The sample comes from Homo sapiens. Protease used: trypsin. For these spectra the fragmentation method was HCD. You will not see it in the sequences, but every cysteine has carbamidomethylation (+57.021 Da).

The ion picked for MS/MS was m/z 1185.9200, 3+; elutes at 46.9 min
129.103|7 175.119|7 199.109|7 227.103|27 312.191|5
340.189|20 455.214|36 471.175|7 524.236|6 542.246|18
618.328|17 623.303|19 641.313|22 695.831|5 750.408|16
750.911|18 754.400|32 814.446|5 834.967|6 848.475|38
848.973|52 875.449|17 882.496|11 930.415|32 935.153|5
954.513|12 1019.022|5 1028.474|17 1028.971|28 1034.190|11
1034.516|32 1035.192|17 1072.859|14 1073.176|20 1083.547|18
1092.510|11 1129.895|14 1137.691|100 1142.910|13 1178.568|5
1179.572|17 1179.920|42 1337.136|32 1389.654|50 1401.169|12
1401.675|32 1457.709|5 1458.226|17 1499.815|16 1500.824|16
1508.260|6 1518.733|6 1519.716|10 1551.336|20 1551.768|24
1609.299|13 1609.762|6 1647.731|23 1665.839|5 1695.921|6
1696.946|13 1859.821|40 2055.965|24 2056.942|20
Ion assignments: 175.119 -> y1, 875.449 -> y7, 1178.568 -> y10, 1389.654 -> y12, 1647.731 -> y14, 1859.821 -> y16, 930.415 -> y16²⁺, 2055.965 -> y18, 1028.474 -> y18²⁺, 1092.510 -> y19²⁺, 1337.136 -> y23²⁺, 1401.169 -> y24²⁺, 1457.709 -> y25²⁺, 1500.824 -> b13, 750.911 -> b13²⁺, 1696.946 -> b15, 848.973 -> b15²⁺, 1519.716 -> b27²⁺, 1179.920 -> p-H2O³⁺, 471.175 -> PDEE internal, 618.328 -> PTQYK internal, 1028.971 -> y18²⁺ 13C, 1401.675 -> y24²⁺ 13C
Rank 1: [+42.0106]-EGLNSVIKPTQYKPVPDEEPNSTDVEETLER
Reliability: probable, 90%
Modified residues: acetylation on the N-terminus; Chemical formula: C153H243N39O58; Source protein: Tropomodulin-1 (TMOD1, P28289); Taxon: Homo sapiens